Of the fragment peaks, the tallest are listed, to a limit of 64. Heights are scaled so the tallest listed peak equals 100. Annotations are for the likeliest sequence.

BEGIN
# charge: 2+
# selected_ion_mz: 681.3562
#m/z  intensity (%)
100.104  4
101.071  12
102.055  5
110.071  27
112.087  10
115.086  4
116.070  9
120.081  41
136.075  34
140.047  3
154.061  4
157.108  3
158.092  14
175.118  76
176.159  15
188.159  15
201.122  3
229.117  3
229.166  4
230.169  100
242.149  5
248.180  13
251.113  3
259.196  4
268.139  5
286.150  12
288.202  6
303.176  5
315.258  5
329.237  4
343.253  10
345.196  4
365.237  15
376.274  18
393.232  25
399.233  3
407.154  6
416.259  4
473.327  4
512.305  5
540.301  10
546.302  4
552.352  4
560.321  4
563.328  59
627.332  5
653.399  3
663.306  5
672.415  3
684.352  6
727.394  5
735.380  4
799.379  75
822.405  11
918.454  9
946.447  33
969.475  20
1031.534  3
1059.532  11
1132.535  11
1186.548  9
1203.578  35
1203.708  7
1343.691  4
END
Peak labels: 101.071 = Q immonium; 112.087 = R-17 immonium; 120.081 = F immonium; 136.075 = Y immonium; 157.108 = y1-18; 158.092 = y1-17; 175.118 = y1; 230.169 = intact tag; 242.149 = int LQ; 286.150 = y2-17; 303.176 = y2; 365.237 = a1; 393.232 = b1; 399.233 = y3-17; 407.154 = int FSGD; 416.259 = y3; 512.305 = a2; 540.301 = b2; 546.302 = y4-17; 563.328 = y4; 627.332 = b3; 684.352 = b4; 735.380 = y6; 799.379 = b5; 822.405 = y7; 918.454 = a6; 946.447 = b6; 969.475 = y8; 1031.534 = a7; 1059.532 = b7
Top candidate: [+229.1629]-YFSGDFLQR - very high, 99%
Monoisotopic mass: 1360.6978 Da
Share of listed intensity explained: 70%
Cleavages seen: 8 of 8
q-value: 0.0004
From protein: JmjC domain-containing protein (NEMVEDRAFT_v1g238775, A7RJK6)
Residues: 368-376
Residues the ladder does not order: none

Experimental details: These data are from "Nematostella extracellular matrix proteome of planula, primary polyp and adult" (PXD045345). The sample analysed here came from Nematostella vectensis. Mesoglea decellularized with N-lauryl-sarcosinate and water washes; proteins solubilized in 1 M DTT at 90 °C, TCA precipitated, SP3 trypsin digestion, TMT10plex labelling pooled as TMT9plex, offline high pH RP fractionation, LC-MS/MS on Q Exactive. The sample: material: decellularized mesoglea (extracellular matrix). The protein sample was treated with trypsin for digestion. Spectra from Q Exactive.